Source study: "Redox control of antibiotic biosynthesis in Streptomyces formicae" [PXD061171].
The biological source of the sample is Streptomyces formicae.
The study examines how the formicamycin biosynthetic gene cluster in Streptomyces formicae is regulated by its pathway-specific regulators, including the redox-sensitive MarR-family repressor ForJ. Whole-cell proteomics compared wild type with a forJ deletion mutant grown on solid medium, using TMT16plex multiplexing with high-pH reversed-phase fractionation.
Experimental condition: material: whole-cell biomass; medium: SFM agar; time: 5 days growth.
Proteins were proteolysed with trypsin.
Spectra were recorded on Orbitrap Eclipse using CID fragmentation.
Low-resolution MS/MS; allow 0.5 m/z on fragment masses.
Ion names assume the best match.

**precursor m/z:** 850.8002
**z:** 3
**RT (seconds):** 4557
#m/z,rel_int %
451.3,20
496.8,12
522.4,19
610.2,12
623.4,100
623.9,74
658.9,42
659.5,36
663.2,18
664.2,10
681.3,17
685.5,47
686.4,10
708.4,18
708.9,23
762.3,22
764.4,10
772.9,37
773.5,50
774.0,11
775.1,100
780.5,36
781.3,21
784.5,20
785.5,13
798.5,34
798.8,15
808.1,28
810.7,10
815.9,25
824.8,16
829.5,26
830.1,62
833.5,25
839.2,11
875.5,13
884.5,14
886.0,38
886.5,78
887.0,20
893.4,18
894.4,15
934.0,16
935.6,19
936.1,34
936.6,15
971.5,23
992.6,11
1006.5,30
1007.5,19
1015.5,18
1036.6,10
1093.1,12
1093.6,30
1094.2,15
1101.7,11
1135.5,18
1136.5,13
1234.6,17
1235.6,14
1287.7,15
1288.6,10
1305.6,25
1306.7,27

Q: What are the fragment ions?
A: y1+ at 451.3 | y2+ at 522.4 | y3+ at 685.5 | y4+ at 784.5 | y6+ at 992.6 | y9++ at 623.4 | y10++ at 658.9 | y11++ at 708.9 | y12++ at 772.9 | y13++ at 829.5 | y14++ at 886.5 | y15++ at 936.1 | y16++ at 971.5 | y18++ at 1093.6 | y19+++ at 775.1 | b5+ at 610.2 | b6+ at 681.3 | b8+ at 893.4 | b9+ at 1006.5 | b10+ at 1135.5 | b11+ at 1234.6 | b12+ at 1305.6 | b18++ at 934.0 | b19++ at 1015.5 | b6-H2O+ at 663.2 | b7-H2O+ at 762.3 | b6-H2O+ isotope at 664.2 | y3+ isotope at 686.4 | y4+ isotope at 785.5 | b9+ isotope at 1007.5 | b10+ isotope at 1136.5 | b11+ isotope at 1235.6

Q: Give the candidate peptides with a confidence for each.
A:
#1 EVHDEAVLLEVAPGVHAVYAK(tmtpro)	99%

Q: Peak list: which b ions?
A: b5, b6, b8, b9, b10, b11, b12, b18 and b19.